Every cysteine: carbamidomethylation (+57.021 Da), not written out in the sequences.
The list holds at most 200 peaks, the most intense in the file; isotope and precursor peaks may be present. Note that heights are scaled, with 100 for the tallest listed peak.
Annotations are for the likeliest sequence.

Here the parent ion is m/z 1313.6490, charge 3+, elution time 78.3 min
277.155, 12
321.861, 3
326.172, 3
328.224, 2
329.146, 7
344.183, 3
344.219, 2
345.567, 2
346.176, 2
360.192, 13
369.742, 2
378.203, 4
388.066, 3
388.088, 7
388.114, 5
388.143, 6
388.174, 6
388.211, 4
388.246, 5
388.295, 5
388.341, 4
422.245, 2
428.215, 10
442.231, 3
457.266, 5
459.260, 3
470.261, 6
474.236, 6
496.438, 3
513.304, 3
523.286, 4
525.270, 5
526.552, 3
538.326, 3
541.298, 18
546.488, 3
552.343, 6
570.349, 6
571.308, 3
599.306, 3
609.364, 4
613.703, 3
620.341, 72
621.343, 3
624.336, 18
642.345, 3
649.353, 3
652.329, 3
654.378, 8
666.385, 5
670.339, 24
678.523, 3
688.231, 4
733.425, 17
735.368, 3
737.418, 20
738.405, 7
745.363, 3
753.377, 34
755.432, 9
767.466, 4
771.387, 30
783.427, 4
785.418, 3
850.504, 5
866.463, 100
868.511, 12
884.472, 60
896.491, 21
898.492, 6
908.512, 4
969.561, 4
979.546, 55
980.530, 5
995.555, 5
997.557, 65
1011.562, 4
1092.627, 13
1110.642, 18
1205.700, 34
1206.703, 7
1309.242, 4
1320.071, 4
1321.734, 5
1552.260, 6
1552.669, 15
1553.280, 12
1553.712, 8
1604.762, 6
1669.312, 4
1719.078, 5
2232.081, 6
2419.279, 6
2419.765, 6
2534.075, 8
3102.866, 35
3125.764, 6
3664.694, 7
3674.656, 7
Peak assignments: 422.245 = y3, 523.286 = y4, 620.341 = y5, 733.425 = y6, 896.491 = y7, 995.555 = y8, 1205.700 = y10, 2232.081 = y20, 277.155 = b2, 378.203 = b3, 3664.694 = b33, 360.192 = b3-H2O, 459.260 = b4-H2O, 621.343 = y5 13C, 1206.703 = y10 13C
Peptide candidates:
* IYTVQETCEGIVADKPFGEGGFGYDPIVYLPTFQK 0.90
Modifications: only the fixed ones
Elemental formula: C183H268N40O55S
Intensity explained: 20%
Backbone bonds with an ion: 11 of 34
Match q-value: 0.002
Order not shown by the fragments: I1-Y2, V4-K15, P16-D25, P26-I27, Q34-K35

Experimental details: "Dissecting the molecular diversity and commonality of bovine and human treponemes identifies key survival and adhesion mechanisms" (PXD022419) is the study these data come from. Sample details: organism: Treponema phagedenis; material: cell pellet. Protein digestion was performed with trypsin. The measurements were made on Q Exactive.